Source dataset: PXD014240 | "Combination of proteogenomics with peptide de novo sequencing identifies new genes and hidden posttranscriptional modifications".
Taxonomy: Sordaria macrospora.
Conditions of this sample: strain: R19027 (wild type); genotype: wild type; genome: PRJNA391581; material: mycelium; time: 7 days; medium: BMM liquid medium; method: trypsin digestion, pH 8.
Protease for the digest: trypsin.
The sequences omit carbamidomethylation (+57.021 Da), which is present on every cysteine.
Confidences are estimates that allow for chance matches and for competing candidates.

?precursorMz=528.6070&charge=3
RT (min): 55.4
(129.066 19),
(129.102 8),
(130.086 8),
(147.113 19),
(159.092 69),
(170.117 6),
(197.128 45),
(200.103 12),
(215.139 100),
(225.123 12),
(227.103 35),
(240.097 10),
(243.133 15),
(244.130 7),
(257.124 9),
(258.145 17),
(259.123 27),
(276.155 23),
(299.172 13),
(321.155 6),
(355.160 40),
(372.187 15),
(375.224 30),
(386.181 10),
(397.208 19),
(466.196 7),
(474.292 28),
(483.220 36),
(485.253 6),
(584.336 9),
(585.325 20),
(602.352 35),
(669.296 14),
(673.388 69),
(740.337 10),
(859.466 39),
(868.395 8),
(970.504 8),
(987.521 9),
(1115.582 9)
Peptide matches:
1) EIPEQQWAQVVEK - 0.99
Precursor error: +0.0 ppm
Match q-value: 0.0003
Taxon: Sordaria macrospora
Termini: one end was not made by the enzyme
Fragment annotation: 215.139 -> a2 | 159.092 -> Imm-W | 673.388 -> y6 | 355.160 -> internal PEQ | 859.466 -> y7 | 483.220 -> internal PEQQ | 227.103 -> internal PE | 602.352 -> y5 | 375.224 -> y3 | 474.292 -> y4 | 276.155 -> y2 | 585.325 -> y5-NH3 | 147.113 -> y1 | 258.145 -> y2-H2O | 243.133 -> b2 | 669.296 -> internal PEQQW | 299.172 -> internal AQV | 200.103 -> internal AQ | 225.123 -> b2-H2O | 386.181 -> internal QWA | 740.337 -> internal PEQQWA | 584.336 -> y5-H2O | 987.521 -> y8 | 1115.582 -> y9 | 257.124 -> internal QQ | 129.102 -> y1-H2O | 130.086 -> y1-NH3 | 970.504 -> y8-NH3 | 485.253 -> internal WAQV